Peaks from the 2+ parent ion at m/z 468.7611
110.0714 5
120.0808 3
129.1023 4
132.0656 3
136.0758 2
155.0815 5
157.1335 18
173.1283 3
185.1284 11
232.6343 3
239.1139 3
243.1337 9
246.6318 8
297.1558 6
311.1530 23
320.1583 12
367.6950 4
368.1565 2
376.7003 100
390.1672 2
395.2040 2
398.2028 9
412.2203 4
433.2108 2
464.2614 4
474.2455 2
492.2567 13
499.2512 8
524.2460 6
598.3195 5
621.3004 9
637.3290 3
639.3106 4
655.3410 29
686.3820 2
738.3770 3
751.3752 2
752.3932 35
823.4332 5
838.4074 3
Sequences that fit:
* IAPGVTHEL (99%)
Error: +0.0 ppm
Explained intensity: 74%
Bond coverage: 6 of 8
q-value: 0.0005
Organism: Homo sapiens
Measured neutral mass: 935.508 Da
Peak annotations: 398.2028 -> y(3) +HEL; 499.2512 -> y(4) +T; 598.3195 -> y(5) +V; 655.3410 -> y(6) +G; 752.3932 -> y(7) +P; 376.7003 -> y(7)(2+); 823.4332 -> y(8) +A; 412.2203 -> y(8)(2+); 185.1284 -> b(2) +IA; 243.1337 -> y(2)-H2O; 637.3290 -> y(6)-H2O; 367.6950 -> y(7)-H2O(2+); 157.1335 -> a(2); 155.0815 -> PG internal; 239.1139 -> TH internal; 368.1565 -> THE internal; 395.2040 -> GVTH internal; 492.2567 -> PGVTH internal; 621.3004 -> PGVTHE internal; 110.0714 -> imm. H

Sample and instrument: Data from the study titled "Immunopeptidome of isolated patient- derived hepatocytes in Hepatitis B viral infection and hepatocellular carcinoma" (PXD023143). Sample: Homo sapiens. The workflow contained no protease digestion step. Instrument: Orbitrap Fusion Lumos (fragmentation by HCD).